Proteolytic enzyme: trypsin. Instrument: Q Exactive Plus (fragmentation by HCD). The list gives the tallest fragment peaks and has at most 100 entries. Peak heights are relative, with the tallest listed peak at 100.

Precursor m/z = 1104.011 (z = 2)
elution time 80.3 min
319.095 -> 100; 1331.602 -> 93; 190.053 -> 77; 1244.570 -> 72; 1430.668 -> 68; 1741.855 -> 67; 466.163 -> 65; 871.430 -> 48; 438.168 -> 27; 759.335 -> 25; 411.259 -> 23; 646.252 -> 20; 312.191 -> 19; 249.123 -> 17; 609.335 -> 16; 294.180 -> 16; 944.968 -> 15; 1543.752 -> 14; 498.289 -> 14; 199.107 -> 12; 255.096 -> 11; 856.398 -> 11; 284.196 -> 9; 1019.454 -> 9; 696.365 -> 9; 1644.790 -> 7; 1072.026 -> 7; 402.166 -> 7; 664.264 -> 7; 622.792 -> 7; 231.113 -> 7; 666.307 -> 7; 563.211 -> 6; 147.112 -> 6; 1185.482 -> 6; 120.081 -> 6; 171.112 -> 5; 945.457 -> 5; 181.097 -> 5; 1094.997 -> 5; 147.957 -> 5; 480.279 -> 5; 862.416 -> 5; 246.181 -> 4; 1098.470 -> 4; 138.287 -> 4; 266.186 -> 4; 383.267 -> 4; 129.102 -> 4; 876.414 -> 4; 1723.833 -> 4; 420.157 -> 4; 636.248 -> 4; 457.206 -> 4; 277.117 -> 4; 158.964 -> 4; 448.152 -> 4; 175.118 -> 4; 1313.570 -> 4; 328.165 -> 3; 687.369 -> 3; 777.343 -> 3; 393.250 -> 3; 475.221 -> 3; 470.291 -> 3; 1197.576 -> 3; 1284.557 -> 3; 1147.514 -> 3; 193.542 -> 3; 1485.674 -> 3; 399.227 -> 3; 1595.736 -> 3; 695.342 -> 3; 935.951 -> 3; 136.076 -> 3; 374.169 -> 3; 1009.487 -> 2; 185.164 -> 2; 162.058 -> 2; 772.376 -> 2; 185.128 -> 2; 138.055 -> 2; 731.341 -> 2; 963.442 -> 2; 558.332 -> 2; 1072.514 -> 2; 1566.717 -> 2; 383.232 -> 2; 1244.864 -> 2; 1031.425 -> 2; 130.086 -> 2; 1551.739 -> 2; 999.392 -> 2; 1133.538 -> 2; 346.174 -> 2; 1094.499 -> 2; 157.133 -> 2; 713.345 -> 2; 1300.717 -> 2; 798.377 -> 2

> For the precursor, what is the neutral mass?
The value is 2206.007 Da, the product of (m/z − 1.00728) and 2.

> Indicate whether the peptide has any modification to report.
Yes, it carries acetylation on the N-terminus, oxidation on M1 and carbamidomethylation on C12.

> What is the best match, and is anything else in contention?
[+42.0106]-M[+15.9949]EFPTIVSPQYC[+57.0215]SPEHVK
Probability correct: 99%

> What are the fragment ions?
y1 at 147.112, y2 at 246.181, y5 at 609.335, y6 at 696.365, y7 at 856.398, y8 at 1019.454, y9 at 1147.514, y10 at 1244.570, y10 2+ at 622.792, y11 at 1331.602, y11 2+ at 666.307, y12 at 1430.668, y13 at 1543.752, y13 2+ at 772.376, y14 at 1644.790, y15 at 1741.855, y15 2+ at 871.430, y16 2+ at 944.968, y17 2+ at 1009.487, b1 at 190.053, b2 at 319.095, b3 at 466.163, b4 at 563.211, b5 at 664.264, b6 at 777.343, b7 at 876.414, b8 at 963.442, y1-H2O at 129.102, y1-NH3 at 130.086, y15-H2O at 1723.833, y15-H2O 2+ at 862.416, y16-H2O 2+ at 935.951, b2-CH4SO at 255.096, b3-CH4SO at 402.166, b3-H2O at 448.152, b5-H2O at 646.252, b6-CH4SO at 713.345, b6-H2O at 759.335, a1 at 162.058, a3 at 438.168, precursor-H2O 2+ at 1094.997, int(PT-CO) at 171.112, int(PT-H2O) at 181.097, int(PT) at 199.107, int(EF-CO) at 249.123, int(EF) at 277.117, int(PTI-H2O) at 294.180, int(PTI) at 312.191, int(FPT-H2O) at 328.165, int(FPT) at 346.174, int(EFP) at 374.169, int(PTIV) at 411.259, int(EFPT) at 475.221, int(PTIVS) at 498.289, immonium F at 120.081, immonium Y at 136.076

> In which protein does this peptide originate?
Tubby C-terminal domain-containing protein (AXG93_3040s1160, A0A176VZR2), residues 1 to 18.

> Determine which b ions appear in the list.
b1, b2, b3, b4, b5, b6, b7 and b8.